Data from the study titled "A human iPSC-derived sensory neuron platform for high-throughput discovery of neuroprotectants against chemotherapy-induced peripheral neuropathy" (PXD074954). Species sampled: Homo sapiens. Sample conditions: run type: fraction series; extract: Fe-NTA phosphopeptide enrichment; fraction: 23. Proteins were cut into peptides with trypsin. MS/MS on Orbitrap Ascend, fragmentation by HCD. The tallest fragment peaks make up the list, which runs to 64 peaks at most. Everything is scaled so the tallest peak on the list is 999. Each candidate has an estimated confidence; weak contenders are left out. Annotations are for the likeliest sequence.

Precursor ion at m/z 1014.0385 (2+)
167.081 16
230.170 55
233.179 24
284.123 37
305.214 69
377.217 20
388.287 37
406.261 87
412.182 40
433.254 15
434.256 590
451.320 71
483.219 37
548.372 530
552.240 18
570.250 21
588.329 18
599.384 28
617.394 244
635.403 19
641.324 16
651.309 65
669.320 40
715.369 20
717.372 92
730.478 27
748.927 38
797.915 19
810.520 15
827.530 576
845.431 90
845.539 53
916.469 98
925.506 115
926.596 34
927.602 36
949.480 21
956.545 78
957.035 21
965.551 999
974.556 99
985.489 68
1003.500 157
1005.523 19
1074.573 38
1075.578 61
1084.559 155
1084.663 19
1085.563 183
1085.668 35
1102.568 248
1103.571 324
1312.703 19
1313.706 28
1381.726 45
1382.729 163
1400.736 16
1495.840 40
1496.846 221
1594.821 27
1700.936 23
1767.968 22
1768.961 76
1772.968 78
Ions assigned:
- y1 +K[+304.2071], 451.320
- y2 +P, 548.372
- y3 +S[+79.9663], 715.369
- y5 +PL, 925.506
- b1 +[+304.2071]-E, 434.256
- b3 +PG, 588.329
- b4 +E, 717.372
- b5 +Q, 845.431
- b6 +A, 916.469
- b7 +S, 1003.500
- b8 +V, 1102.568
- b10 +PL, 1312.703
- y3-H3PO4, 617.394
- y4-H3PO4, 730.478
- y5-H3PO4, 827.530
- y6-H3PO4, 926.596
- y8-H3PO4, 1084.663
- y12-H3PO4, 1495.840
- b7-H2O, 985.489
- b8-H2O, 1084.559
- b11-H3PO4, 1381.726
- a1, 406.261
- a8, 1074.573
- p-NH3++, 1005.523
- internal-PGE, 284.123
- internal-PGEQ, 412.182
- internal-PGEQA, 483.219
- internal-PGEQAS, 570.250
- cleaved tag, 305.214
- y6-H3PO4 isotope, 927.602
- b8-H2O isotope, 1085.563
- b8 isotope, 1103.571
- b10 isotope, 1313.706
Sequence: [+304.2071]-EPGEQASVPLS[+79.9663]PK[+304.2071] (almost certain, 99%)
Formula: C74[13C]14H146N17[15N]4O30P | Cleavages seen: 10 of 12 | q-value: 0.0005 | Protein match: Huntingtin (HTT, P42858) | Position in protein: 1189-1201 | Organism: Homo sapiens | Observed mass: 2026.062 Da | Residues the ladder does not order: P2-G3, P9-L10